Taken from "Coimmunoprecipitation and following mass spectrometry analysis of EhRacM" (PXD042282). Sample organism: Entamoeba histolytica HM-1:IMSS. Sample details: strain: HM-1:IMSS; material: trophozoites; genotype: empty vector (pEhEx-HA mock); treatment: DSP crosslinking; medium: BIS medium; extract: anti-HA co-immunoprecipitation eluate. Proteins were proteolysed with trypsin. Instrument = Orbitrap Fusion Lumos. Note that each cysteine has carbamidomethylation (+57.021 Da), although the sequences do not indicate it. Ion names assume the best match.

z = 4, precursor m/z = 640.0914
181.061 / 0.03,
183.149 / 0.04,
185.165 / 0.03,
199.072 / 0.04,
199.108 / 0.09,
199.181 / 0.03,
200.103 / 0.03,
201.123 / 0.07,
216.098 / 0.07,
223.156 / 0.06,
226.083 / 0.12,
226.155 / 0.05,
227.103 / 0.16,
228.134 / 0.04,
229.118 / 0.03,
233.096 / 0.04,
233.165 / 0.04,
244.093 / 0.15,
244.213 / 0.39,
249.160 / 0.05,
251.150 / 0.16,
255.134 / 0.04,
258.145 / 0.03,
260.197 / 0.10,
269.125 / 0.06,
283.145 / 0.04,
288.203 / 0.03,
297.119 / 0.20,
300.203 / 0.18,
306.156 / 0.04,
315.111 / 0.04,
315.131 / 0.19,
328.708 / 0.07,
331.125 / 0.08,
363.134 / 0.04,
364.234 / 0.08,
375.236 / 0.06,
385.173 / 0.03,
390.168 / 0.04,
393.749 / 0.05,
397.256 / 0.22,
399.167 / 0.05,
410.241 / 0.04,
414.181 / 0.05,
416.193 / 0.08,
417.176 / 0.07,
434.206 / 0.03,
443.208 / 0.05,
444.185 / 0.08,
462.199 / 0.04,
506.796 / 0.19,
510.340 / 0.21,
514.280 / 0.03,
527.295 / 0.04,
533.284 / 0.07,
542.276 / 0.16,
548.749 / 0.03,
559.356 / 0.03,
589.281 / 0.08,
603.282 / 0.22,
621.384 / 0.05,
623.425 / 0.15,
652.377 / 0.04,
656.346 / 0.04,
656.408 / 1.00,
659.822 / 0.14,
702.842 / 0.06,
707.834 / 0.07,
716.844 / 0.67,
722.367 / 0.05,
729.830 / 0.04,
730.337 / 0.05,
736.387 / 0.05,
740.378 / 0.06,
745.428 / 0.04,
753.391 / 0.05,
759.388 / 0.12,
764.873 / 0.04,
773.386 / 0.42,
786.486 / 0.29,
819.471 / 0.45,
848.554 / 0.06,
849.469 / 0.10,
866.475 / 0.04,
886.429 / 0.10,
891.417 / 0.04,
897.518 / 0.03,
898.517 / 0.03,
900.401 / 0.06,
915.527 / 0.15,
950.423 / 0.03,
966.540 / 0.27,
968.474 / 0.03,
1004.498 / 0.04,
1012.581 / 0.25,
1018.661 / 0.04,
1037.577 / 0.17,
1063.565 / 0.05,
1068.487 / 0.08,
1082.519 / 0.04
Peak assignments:
b13^2 716.844
b14^2 773.386
y6 786.486
y8 1012.581
y3 397.256
b11^2 603.282
y4 510.340
y8^2 506.796
b5 542.276
y5 623.425
y7 915.527
b12^2 659.822
y2 260.197
b16^2 886.429
IIH internal 364.234
b10 1068.487
PAHIN internal 533.284
b13-18^2 707.834
b8 900.401
b7 740.378
y6^2 393.749
PGCV internal 414.181
b4 443.208
b7-18 722.367
b2 226.155
PEYIIH internal 753.391
PEY internal 390.168
PGC internal 315.111
y12^2 745.428
PAH internal 306.156
b14-17^2 764.873
YIIH internal 527.295
a5 514.280
y7-18 13C 898.517
y7-18 897.518
Peptide matches:
#1 KPGCVPTCPAHINIPEYIIHLK (confidence 99%)
Chemical formula: C116H185N31O30S2; Theoretical neutral mass: 2556.3345 Da; Matched intensity: 41%; Bonds covered: 16 of 21; From protein: Glutamate synthase beta subunit, putative (EHI_110520, C4LUA1); Residues: 45-66; Organism: Entamoeba histolytica; Measured neutral mass: 2556.336 Da; Order taken from the database: K1-P2, G3-C4, P6-T7, P9-A10, L21-K22
Probably co-isolated: TNDVLFDVVEK [z=2] - b2 216.098, b3 331.125, y6 736.387, y7 849.469, y9 1063.565